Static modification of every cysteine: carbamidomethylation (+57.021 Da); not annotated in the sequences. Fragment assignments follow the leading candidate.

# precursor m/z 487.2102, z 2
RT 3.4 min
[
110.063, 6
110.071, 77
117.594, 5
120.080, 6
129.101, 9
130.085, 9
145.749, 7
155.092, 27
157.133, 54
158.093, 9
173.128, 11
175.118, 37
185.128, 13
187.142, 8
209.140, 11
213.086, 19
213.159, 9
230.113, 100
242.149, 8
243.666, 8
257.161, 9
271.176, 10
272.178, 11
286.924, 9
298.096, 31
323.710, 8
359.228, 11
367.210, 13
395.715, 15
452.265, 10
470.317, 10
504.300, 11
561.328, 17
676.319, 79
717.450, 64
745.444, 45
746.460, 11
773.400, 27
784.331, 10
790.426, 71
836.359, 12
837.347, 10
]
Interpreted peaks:
mz,ion
175.118,y1
676.319,y5
836.359,y6
298.096,b2
158.093,y1-NH3
110.071,Imm-H
120.080,Imm-F
Possible identities:
1. HCPFCPR (moderate, 80%)
Precursor neutral mass: 972.406 Da

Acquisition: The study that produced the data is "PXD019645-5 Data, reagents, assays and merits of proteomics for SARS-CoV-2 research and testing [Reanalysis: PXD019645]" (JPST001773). For digestion, trypsin was used. The peptides were measured on Orbitrap Fusion Lumos.